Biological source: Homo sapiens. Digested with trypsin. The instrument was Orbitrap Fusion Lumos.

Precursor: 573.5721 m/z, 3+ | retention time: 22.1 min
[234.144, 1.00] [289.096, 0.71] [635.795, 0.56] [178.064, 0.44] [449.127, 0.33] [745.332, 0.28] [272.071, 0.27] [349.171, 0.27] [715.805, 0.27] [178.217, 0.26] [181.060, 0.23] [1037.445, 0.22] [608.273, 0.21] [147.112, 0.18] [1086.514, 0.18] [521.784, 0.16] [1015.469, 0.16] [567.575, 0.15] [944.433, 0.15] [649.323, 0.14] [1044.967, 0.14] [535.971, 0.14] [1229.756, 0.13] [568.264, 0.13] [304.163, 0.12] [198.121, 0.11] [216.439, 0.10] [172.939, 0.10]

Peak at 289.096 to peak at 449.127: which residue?
The gap equals 160.031 and corresponds to cysteine (C) with carbamidomethylation, which has a residue mass of 160.031.

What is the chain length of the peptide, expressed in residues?
15 residues long.

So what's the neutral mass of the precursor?
1717.694 Da, which is the difference m/z − 1.00728 multiplied by 3.

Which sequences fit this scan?
C[Carbamidomethyl]QC[Carbamidomethyl]PSAAAQHC[Carbamidomethyl]VN[Deamidated]SK
Chance of being right: 0.99
Next best: none

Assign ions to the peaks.
147.112 y1
234.144 y2
272.071 b2-NH3
289.096 b2
349.171 y3
449.127 b3
567.575 precursor-H2O+++
608.273 y5
635.795 y12++
715.805 y13++
745.332 y6
944.433 y8
1015.469 y9
1086.514 y10

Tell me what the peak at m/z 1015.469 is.
Peak m/z 1015.469 -> y9: the last 9 residues (AAQHCVNSK), charge 1+.

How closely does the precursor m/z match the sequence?
Error -1.5 ppm vs. calculated m/z 573.5730.

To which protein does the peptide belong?
Integrin beta-8 (ITGB8, P26012), residues 583 to 597.